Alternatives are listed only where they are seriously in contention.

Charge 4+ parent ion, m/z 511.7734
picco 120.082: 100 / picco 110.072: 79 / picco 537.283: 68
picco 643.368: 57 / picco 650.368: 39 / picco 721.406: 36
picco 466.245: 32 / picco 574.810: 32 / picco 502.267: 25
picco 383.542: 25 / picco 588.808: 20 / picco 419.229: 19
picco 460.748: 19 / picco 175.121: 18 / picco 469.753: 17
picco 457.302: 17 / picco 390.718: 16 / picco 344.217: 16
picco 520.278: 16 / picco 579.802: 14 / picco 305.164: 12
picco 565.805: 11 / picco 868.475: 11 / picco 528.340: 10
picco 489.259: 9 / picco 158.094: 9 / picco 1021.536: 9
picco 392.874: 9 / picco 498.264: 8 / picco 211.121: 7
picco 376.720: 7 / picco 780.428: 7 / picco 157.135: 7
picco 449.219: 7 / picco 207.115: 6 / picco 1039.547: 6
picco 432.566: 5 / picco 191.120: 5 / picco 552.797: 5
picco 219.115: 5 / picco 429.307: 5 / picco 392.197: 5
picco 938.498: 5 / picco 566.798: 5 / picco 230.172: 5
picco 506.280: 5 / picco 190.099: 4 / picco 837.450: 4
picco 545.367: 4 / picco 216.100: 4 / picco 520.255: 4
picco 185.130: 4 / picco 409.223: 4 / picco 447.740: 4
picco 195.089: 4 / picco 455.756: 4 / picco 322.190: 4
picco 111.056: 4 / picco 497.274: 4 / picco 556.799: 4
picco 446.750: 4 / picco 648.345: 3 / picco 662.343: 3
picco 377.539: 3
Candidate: (tmt)-NLADHGTTHFAIAGSFR
Certainty: very high, 99%
PTMs: a TMT 6/10/11-plex tag on the N-terminus
Formula: C88[13C]4H139N26[15N]O26
Theoretical neutral mass: 2043.0489 Da
Explained intensity: 80%
Protein: NAD-dependent epimerase/dehydratase (Dhaf_4463, B8FVR4)
Fragment assignments:
  120.082 Imm-F
  110.072 Imm-H
  537.283 y5
  643.368 b4
  650.368 y6
  721.406 y7
  466.245 y4
  588.808 b9^2
  419.229 b6^2
  460.748 b7-18^2
  175.121 y1
  469.753 b7^2
  457.302 b2
  390.718 b5^2
  344.217 b1
  520.278 b8^2
  579.802 b9-18^2
  305.164 y2-17
  868.475 y8
  528.340 b3
  158.094 y1-17
  1021.536 b8-18
  392.874 b9^3
  780.428 b5
  157.135 LA-28 internal
  449.219 y4-17
  1039.547 b8
  191.120 FA-28 internal
  219.115 FA internal
  429.307 a2
  392.197 y3-17
  938.498 b7
  230.172 tag ion
  837.450 b6
  216.100 AGS internal
  520.255 y5-17
  185.130 LA internal
  409.223 y3
  195.089 HG internal
  322.190 y2
  662.343 b10^2

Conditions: The sample derives from Desulfitobacterium hafniense DCB-2. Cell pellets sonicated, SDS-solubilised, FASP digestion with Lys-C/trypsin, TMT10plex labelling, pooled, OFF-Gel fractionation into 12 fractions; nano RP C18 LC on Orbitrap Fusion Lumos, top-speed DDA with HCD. Sample details: strain: DCB-2; material: cells; extract: OFF-Gel peptide fraction; fraction: 10. The proteins underwent trypsin digestion. Fragmentation was carried out by HCD, with Orbitrap Fusion Lumos as the instrument.